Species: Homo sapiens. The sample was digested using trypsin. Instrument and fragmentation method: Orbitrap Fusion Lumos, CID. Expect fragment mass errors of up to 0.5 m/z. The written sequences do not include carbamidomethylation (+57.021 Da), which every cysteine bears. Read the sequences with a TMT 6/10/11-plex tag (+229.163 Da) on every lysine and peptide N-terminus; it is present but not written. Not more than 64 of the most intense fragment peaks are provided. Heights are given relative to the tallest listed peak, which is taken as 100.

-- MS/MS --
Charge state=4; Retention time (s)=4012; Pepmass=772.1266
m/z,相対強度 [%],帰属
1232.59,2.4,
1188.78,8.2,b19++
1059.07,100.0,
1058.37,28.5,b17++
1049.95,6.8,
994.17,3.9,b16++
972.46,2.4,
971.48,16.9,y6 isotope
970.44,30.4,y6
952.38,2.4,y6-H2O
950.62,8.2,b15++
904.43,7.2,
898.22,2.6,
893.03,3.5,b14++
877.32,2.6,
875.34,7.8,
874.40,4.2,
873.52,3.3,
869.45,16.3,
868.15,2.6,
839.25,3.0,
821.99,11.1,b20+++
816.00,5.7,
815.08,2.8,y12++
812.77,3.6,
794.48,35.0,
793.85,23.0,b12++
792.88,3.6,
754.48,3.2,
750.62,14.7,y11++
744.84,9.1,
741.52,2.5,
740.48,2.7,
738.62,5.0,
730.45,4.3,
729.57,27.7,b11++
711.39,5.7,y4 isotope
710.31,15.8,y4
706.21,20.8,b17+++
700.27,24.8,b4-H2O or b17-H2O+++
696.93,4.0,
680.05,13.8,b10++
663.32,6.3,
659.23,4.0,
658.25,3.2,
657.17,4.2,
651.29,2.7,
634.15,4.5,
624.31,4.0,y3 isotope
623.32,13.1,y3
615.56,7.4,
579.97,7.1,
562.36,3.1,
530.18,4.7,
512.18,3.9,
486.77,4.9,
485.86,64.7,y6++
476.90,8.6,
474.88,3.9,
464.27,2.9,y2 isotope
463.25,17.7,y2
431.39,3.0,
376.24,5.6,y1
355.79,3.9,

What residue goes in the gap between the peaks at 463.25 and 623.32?
The gap amounts to 160.07; the matching residue is cysteine (C) with carbamidomethylation at residue mass 160.03.

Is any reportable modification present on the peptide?
Negative.

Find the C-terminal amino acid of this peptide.
K, that is, lysine.

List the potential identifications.
HTHLDDPIAEVEPTDSEPYSCSK, very high

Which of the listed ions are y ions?
y1, y2, y3, y4, y6, y11 and y12.